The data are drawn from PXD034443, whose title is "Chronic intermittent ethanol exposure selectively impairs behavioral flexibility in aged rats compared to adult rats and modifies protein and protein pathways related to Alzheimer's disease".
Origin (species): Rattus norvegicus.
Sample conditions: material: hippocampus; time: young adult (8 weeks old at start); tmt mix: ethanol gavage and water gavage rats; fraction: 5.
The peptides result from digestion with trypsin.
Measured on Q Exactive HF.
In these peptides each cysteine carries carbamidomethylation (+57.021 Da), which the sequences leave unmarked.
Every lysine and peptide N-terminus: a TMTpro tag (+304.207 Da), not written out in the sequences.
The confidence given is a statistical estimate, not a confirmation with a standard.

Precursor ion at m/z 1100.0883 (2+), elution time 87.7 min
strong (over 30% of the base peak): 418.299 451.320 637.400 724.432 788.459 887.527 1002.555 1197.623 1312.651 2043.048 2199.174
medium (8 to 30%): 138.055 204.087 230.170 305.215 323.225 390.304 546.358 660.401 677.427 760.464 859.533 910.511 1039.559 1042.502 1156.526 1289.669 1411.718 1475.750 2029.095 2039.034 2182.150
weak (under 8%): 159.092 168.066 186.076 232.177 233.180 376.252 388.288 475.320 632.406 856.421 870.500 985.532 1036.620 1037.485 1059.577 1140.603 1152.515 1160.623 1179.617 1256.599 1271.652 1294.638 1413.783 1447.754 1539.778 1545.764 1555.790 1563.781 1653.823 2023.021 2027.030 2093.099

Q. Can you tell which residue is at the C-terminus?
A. K, lysine.

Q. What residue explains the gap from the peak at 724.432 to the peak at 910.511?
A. The separation is 186.079, consistent with tryptophan (W) at residue mass 186.079.

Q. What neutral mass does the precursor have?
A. The calculation (m/z − 1.00728) × 2 returns 2198.162 Da.

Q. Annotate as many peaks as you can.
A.
  451.320 y1
  637.400 y2
  724.432 y3
  910.511 y4
  1039.559 y5
  1140.603 y6
  1197.623 y7
  1312.651 y8
  1411.718 y9
  1539.778 y10
  1653.823 y11
  418.299 b1
  546.358 b2
  660.401 b3
  788.459 b4
  887.527 b5
  1002.555 b6
  1059.577 b7
  1160.623 b8
  1289.669 b9
  1475.750 b10
  1179.617 y7-H2O
  1294.638 y8-H2O
  870.500 b5-NH3
  985.532 b6-NH3
  1271.652 b9-H2O
  1545.764 b11-NH3
  390.304 a1
  632.406 a3
  760.464 a4
  859.533 a5
  1447.754 a10
  2199.174 parent
  159.092 immonium W
  305.215 cleaved tag

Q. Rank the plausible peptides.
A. LQNQVN[Deamidated]GTEWSWK (high)

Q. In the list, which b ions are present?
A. b1, b2, b3, b4, b5, b6, b7, b8, b9 and b10.

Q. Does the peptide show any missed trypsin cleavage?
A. Zero missed sites.